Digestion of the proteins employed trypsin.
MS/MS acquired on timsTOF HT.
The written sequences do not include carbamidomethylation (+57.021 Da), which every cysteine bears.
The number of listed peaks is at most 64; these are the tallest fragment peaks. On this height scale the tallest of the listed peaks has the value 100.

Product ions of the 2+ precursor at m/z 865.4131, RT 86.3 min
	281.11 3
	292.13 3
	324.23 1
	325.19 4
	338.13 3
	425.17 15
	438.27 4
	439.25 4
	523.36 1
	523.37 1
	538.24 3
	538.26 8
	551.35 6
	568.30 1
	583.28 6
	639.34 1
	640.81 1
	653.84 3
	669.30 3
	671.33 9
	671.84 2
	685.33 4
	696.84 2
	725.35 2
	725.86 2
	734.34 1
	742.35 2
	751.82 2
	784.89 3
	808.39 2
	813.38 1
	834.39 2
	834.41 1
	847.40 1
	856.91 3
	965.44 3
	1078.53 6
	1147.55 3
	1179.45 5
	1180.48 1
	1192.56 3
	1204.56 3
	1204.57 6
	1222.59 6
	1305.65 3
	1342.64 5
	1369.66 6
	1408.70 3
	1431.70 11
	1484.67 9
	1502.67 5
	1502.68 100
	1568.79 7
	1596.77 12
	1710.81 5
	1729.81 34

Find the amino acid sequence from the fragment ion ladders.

Precursor at m/z 865.4131 and 2+, hence neutral mass 1728.812 Da.

y ions in order from the C-terminus, measured from water plus a proton (19.018):
y2 281.11: +262.09 = maybe D + F, or M + M; order not shown
y3 338.13: +57.02 = G
y4 425.17: +87.04 = S
y5 538.26: +113.09 = L/I
y6 669.30: +131.04 = M
y ion 1179.45: +510.15 = an open gap
y ion 1502.68: +323.23 = an open gap
Intact peptide (MH+) less the final y ion: 227.14 = maybe A + R, or L/I + N, or Q + V; order not shown

b ladder, read from the N-terminal end, beginning with a proton (1.007):
b ion 325.19: +324.18 = an open gap
b ion 438.27: +113.08 = L/I
b ion 551.35: +113.08 = L/I
b ion 1192.56: +641.21 = an open gap
b ion 1305.65: +113.09 = L/I
b ion 1596.77: +291.12 = maybe Q + Y; order not shown
What remains between the final b ion and the whole peptide (MH+, less water)? 115.04 = D

Between the cleavages of b 325.19 and y 1502.68, by the precursor mass: 97.04 = P
Between the cleavages of b 1596.77 and y 281.11, by the precursor mass: 147.05 = F

These steps get as far as [gap 227.14]PLL[gap 510.15]MLSGFD, leaving the gaps open. Mass does not tell L from I, so L stands for either.

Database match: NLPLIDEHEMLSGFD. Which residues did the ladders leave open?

Gap 227.14 -> NL (227.127)
Gap 510.15 -> DEHE (510.171)
Total: 1728.803 Da calculated, 1728.812 Da from the precursor.

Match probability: 0.99
Assigned peaks: 281.11: y2; 292.13: internal SGF; 324.23: internal LPL; 325.19: b3; 338.13: y3; 425.17: y4; 438.27: b4; 439.25: internal PLID; 523.36: a5; 538.26: y5; 551.35: b5; 568.30: internal PLIDE; 669.30: y6; 696.84: b12^2+; 725.35: b13^2+; 725.86: b13^2+ iso1; 808.39: y14^2+; 1179.45: y10; 1192.56: b10; 1305.65: b11; 1431.70: b13-18; 1484.67: y13-18; 1502.68: y13; 1596.77: b14; 1729.81: prec